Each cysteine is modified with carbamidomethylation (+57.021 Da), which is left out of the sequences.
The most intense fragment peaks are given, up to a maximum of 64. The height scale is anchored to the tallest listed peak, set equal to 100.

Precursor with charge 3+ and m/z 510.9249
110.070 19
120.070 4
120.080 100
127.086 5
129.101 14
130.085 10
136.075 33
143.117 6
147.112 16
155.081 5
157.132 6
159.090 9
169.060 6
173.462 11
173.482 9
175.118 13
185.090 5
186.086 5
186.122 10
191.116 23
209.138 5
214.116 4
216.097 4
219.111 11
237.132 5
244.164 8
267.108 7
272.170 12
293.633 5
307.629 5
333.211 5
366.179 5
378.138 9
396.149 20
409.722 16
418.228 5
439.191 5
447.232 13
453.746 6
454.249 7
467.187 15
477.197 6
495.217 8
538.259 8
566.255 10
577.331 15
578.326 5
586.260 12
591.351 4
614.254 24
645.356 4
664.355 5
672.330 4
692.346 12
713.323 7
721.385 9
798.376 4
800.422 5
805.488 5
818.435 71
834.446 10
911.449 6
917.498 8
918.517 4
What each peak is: {"120.080": "immonium F", "818.435": "y7", "614.254": "b5", "147.112": "y1", "409.722": "y7 2+", "129.101": "y1-H2O", "586.260": "a5", "692.346": "y12-H2O 2+", "130.085": "y1-NH3", "917.498": "y8", "244.164": "y2", "713.323": "b6", "800.422": "y7-H2O"}
Call: EPNLCVLFGQEPK
How sure: high, 90%
Competing matches: none found
Modifications: only the fixed ones | Molecular formula: C68H107N17O21S | Intensity explained: 42% | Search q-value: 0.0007 | Protein match: Gypsy retrotransposon integrase-like protein 1 (H4Q32_025503, A0ABQ8KZW2) | Location: 246-258 | Protein's organism: Labeo rohita | Measured neutral mass: 1529.753 Da | Residues the ladder does not order: E1-C5, L7-E11

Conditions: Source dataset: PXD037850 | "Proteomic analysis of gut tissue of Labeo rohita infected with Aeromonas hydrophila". Derived from Labeo rohita. Proteomic comparison of intestine tissue of Labeo rohita (rohu) infected with Aeromonas hydrophila versus PBS-injected controls, sampled 48 hours after challenge. Label-free discovery proteomics on four pooled samples per group, with targeted SRM validation. Digestion protease: trypsin. Instrument = Orbitrap Fusion; fragmentation = HCD.